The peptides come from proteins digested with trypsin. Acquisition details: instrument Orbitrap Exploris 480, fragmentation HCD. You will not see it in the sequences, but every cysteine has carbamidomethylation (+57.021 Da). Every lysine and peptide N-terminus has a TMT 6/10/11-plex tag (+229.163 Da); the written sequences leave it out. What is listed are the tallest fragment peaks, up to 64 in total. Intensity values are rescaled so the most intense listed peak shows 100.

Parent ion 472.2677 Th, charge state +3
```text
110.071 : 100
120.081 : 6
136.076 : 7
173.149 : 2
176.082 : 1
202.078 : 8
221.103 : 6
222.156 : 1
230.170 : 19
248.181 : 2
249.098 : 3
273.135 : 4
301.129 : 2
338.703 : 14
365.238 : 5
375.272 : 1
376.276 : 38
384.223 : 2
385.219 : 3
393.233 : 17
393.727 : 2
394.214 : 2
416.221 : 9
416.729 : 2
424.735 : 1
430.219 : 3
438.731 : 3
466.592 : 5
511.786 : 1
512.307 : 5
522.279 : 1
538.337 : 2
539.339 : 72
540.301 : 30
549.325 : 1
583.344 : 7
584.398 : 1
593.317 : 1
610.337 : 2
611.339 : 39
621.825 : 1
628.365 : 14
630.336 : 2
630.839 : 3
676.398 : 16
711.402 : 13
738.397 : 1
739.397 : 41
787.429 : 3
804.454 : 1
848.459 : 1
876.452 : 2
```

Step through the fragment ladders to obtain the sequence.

The precursor sits at m/z 472.2677 with charge 3+, so the neutral mass is 1413.781 Da.

y ions, from the C-terminus, starting at water plus a proton (19.018):
y1 376.276: +357.258 = K(+229.16)
y2 539.339: +163.063 = Y
y3 676.398: +137.059 = H
y4 804.454: +128.056 = Q
Remainder from the last y ion to MH+: 610.33 = a stretch of undetermined residues

The b series goes from the N-terminus, and its starting value is a proton (1.007):
b1 393.233: +392.226 = Y with the terminal +229.16
b2 540.301: +147.068 = F
b3 611.339: +71.038 = A
b4 739.397: +128.058 = Q
b5 876.452: +137.055 = H
Whole peptide (MH+, less water) minus the last b ion: 520.33 = a gap, perhaps K(+229.16) + Y

Peptide match YFAQHYK; calc. mass 1413.781 Da.

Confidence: 0.99
Ion assignments:
- y1+, 376.276
- y2+, 539.339
- y3+, 676.398
- y3++, 338.703
- y4+, 804.454
- y6++, 511.786
- b1+, 393.233
- b2+, 540.301
- b3+, 611.339
- b4+, 739.397
- b5+, 876.452
- b5++, 438.731
- y4-NH3+, 787.429
- b5-NH3++, 430.219
- a1+, 365.238
- a2+, 512.307
- a3+, 583.344
- a4+, 711.402
- a5+, 848.459
- precursor-NH3+++, 466.592
- int HY-CO, 273.135
- int HY, 301.129
- H immonium, 110.071
- F immonium, 120.081
- Y immonium, 136.076
- tag ion, 230.170